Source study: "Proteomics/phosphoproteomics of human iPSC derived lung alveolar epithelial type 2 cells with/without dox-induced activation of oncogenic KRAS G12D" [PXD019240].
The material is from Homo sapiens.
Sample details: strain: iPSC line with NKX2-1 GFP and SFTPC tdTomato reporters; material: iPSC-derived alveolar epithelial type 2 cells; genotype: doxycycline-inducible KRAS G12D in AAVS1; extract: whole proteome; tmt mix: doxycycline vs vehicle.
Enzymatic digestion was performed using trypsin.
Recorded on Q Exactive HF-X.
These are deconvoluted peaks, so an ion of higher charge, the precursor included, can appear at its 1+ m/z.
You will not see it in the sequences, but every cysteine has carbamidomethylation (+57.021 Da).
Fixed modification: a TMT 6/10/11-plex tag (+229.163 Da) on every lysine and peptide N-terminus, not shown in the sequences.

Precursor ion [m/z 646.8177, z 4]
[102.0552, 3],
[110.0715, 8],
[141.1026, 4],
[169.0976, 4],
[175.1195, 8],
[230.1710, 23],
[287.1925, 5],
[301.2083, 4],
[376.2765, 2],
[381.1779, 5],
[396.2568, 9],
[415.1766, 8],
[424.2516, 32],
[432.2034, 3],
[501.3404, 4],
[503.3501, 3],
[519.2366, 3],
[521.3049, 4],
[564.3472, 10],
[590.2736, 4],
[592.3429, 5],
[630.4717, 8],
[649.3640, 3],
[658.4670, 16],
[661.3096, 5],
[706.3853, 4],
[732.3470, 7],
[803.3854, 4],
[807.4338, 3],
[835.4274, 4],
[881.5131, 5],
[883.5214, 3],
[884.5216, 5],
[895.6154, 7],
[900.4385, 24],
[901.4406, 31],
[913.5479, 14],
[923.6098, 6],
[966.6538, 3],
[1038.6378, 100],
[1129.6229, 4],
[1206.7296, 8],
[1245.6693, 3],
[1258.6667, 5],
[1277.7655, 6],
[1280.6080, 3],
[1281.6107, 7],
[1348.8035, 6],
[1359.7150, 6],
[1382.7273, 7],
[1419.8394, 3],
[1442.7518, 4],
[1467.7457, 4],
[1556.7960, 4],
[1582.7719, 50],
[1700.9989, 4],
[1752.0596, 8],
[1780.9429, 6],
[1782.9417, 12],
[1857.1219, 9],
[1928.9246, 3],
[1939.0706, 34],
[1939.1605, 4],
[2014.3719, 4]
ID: GHPAGGEENM(+15.99)TETDAFYKR, near certain
Mods: oxidation on M10 | Monoisotopic mass: 2583.2429 Da | Error: -0.5 ppm | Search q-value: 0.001 | Taxon: Homo sapiens | Residues whose order the peaks leave open: E8-M10, T13-D14, A15-K18
Fragment matches:
  424.2516 b2
  230.1710 tag ion
  913.5479 y5
  564.3472 a4
  396.2568 a2
  110.0715 imm. H
  175.1195 y1
  1359.7150 y9
  287.1925 b1
  1258.6667 y8
  592.3429 b4
  835.4274 b7
  1129.6229 y7
  706.3853 b6
  1442.7518 y10-64
  521.3049 b3
  1556.7960 y11-64
  1928.9246 y15-64
  807.4338 a7
  649.3640 b5
  102.0552 imm. E